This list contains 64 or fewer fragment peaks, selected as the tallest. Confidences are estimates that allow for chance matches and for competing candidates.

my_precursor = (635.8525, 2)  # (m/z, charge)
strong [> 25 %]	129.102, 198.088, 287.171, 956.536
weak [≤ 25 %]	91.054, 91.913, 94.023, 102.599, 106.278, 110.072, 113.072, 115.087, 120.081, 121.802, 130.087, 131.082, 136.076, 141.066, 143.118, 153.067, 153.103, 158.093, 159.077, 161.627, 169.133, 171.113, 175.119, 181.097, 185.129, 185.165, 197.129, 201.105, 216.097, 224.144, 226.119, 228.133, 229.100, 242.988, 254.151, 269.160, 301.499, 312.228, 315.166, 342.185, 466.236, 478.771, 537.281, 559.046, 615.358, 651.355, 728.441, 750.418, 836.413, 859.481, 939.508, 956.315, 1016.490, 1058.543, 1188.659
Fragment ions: 131.082 -> a2 | 141.066 -> b2-H2O | 143.118 -> internal LG-CO | 158.093 -> y1-NH3 | 159.077 -> b2 | 169.133 -> internal VP-CO | 171.113 -> internal LG | 175.119 -> y1 | 197.129 -> internal VP | 198.088 -> b3-H2O | 201.105 -> internal PM-CO | 216.097 -> b3 | 228.133 -> internal NL | 229.100 -> internal PM | 254.151 -> internal GVP | 287.171 -> a4 | 315.166 -> b4 | 342.185 -> internal PML | 478.771 -> y9++ | 615.358 -> y6 | 728.441 -> y7 | 859.481 -> y8 | 939.508 -> y9-NH3 | 956.536 -> y9
Possible peptides:
- ASGVPMLGVNLGR (0.99)
Chemical formula: C54H95N17O16S
Calculated mass: 1269.6863 Da
Mass error: +3.2 ppm
Intensity explained: 66%
Cleavages seen: 7 of 12
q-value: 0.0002
Protein match: NAD kinase (nadK, A0ABY6I672)
Residues: 97-109
Taxon: Streptomyces peucetius
Measured neutral mass: 1269.690 Da
Stretches of unproven order: A1-S2, G8-G12

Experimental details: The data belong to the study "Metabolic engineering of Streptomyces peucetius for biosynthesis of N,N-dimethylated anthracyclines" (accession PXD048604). Sample source (organism): Streptomyces peucetius subsp. caesius. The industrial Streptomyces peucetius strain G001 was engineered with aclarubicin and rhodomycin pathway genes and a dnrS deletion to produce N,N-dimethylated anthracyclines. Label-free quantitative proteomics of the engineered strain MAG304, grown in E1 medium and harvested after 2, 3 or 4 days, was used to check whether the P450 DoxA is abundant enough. Proteolysis: trypsin. Peptides were fragmented with HCD and the spectra were recorded on Q Exactive HF.